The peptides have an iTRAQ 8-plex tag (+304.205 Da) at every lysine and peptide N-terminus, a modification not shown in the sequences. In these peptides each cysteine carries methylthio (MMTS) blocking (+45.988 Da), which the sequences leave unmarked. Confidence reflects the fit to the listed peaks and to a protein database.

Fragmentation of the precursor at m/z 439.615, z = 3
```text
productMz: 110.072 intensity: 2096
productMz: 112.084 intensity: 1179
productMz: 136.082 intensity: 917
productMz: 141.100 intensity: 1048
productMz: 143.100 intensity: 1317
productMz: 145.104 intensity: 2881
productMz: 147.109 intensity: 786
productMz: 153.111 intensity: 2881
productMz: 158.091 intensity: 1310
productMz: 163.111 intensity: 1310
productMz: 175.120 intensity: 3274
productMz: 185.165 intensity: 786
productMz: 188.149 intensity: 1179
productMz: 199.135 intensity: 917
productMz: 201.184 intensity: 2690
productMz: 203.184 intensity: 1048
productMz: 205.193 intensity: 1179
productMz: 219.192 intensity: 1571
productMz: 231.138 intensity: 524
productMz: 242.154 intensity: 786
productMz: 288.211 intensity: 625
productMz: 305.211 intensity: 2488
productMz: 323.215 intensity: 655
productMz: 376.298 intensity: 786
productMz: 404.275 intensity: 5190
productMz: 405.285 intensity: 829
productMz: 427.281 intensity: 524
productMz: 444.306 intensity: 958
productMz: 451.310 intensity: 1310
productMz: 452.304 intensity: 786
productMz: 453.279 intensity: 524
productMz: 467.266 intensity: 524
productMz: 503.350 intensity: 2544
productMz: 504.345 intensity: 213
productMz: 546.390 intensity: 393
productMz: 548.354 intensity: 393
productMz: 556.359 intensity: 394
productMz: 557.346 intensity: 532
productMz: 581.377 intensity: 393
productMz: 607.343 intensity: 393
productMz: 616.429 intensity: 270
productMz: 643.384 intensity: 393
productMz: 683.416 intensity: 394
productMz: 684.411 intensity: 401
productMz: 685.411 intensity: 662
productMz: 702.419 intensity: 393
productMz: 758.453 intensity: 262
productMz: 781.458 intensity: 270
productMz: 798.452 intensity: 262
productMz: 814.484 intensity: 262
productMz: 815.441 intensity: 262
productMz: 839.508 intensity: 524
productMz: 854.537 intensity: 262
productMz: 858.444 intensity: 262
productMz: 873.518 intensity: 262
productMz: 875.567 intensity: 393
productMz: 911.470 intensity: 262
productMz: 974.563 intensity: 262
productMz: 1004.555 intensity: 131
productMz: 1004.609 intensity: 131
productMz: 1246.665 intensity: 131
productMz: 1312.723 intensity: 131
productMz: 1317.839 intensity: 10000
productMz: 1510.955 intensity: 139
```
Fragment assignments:
mz,ion
158.091,y1-NH3
175.120,y1
305.211,tag ion
404.275,b1
427.281,y3-NH3
444.306,y3
503.350,b2
616.429,b3
814.484,y6
873.518,b5
Best match: VVLQELRR
Est. probability: 0.95
Calculated monoisotopic mass: 1315.8243 Da
Cleavages seen: 5 of 7
Order taken from the database: Q4-E5, L6-R7

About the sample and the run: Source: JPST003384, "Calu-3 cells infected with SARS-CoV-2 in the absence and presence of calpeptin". The sample derives from Homo sapiens. The sample: strain: Calu-3; material: cells. Protease for the digest: trypsin. Source instrument: TripleTOF 5600.